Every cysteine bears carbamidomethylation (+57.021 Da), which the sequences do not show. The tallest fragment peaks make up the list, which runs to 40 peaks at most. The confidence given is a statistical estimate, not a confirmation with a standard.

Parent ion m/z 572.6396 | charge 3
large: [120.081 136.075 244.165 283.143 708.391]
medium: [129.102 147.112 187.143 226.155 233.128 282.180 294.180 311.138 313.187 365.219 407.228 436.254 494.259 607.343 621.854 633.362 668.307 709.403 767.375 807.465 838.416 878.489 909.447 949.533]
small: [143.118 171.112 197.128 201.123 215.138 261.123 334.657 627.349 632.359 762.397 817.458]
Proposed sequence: FYYPPVAAVTISYPK (confidence 99%)
Modified residues: none
Theoretical neutral mass: 1714.8970 Da
Precursor error: -0.0 ppm
Cleavages seen: 12 of 14
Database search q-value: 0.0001
Measured neutral mass: 1714.897 Da
Marked peaks: 147.112 is y1, 244.165 is y2, 407.228 is y3, 494.259 is y4, 607.343 is y5, 708.391 is y6, 807.465 is y7, 878.489 is y8, 949.533 is y9, 621.854 is y12++, 311.138 is b2, 668.307 is b5, 767.375 is b6, 838.416 is b7, 909.447 is b8, 129.102 is y1-H2O, 226.155 is y2-H2O, 283.143 is a2, 143.118 is int(VA-CO), 171.112 is int(VA), 187.143 is int(TI-CO), 197.128 is int(PV), 201.123 is int(VT), 215.138 is int(TI), 233.128 is int(YP-CO), 261.123 is int(YP), 294.180 is int(PPV), 365.219 is int(PPVA), 436.254 is int(PPVAA), 120.081 is F immonium, 136.075 is Y immonium

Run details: Origin (species): Marchantia polymorpha. For digestion, trypsin was used. Recorded with HCD fragmentation (instrument: Q Exactive Plus).